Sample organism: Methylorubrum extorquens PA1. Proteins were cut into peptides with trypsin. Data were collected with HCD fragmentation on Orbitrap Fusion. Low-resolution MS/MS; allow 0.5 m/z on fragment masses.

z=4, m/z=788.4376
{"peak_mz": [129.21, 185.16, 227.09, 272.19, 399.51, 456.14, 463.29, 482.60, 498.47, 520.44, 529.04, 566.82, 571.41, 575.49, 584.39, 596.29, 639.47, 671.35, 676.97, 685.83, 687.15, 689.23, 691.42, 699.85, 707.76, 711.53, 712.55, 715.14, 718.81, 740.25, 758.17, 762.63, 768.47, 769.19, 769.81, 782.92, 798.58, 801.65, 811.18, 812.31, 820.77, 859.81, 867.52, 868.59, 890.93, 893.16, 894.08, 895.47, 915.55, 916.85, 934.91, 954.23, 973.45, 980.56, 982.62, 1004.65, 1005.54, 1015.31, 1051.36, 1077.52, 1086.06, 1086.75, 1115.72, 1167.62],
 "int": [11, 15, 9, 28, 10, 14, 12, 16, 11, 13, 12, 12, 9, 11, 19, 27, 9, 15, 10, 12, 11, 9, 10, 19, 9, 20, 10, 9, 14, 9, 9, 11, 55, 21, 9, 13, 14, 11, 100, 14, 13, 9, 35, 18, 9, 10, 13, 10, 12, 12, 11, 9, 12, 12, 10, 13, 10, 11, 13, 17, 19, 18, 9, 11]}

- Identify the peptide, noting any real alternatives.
  AASGTKPNALQQPLKPSPELAAIVGDNPLPR
Certainty: 99%
Lower-ranked matches: none found

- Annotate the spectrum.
  y2+: 272.19
y6+: 711.53
y7+: 768.47
y8+: 867.52
y9+: 980.56
b9+: 798.58
b11++: 520.44
b12+: 1167.62
b12++: 584.39
b18++: 894.08
b20++: 1015.31
b22++: 1086.06
y5+ or b7-NH3+: 596.29
y6+ 13C: 712.55
y8+ 13C: 868.59

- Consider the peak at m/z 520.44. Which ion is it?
  That peak, m/z 520.44, is b11++: the first 11 residues (AASGTKPNALQ), charge 2+.

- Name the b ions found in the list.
  b9, b11, b12, b18, b20 and b22.

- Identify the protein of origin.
  DM2 domain-containing protein (BK022_22630, A0A1S1P1F2), residues 25 to 55.

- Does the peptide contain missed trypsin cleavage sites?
  It has none.